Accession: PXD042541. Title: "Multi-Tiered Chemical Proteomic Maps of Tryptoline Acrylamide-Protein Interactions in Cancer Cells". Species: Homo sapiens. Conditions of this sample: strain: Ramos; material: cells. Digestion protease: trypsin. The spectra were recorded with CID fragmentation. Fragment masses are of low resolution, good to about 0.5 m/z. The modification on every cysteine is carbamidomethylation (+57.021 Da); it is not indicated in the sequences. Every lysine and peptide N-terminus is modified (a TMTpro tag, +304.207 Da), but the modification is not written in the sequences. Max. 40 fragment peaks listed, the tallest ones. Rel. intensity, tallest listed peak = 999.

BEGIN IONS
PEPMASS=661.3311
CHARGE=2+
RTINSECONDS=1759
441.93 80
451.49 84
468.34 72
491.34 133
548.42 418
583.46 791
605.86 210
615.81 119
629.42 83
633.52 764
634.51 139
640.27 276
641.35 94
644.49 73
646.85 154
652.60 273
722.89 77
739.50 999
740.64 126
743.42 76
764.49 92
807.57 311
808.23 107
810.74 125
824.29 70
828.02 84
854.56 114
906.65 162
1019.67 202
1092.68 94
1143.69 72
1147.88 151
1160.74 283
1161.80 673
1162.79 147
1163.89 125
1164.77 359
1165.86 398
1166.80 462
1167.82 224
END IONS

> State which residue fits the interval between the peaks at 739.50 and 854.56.
The separation is 115.06, consistent with aspartate (D) at residue mass 115.03.

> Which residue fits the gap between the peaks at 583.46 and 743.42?
The match is cysteine (C) with carbamidomethylation: gap 159.96, residue mass 160.03.

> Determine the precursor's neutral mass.
The expression (m/z − 1.00728) × 2 evaluates to 1320.648 Da.

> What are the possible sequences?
{"YDCYLQR": "98%"}

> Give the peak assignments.
mz,ion
739.50,y5
854.56,y6
468.34,b1
583.46,b2
743.42,b3
906.65,b4
1019.67,b5
652.60,precursor-H2O++
740.64,y5 M+1

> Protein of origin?
F-box only protein 5 (FBXO5, Q9UKT4), residues 387 to 393.

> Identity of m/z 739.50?
The ion y5 accounts for m/z 739.50: the last 5 residues (CYLQR), charge 1+.

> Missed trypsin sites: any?
No missed sites.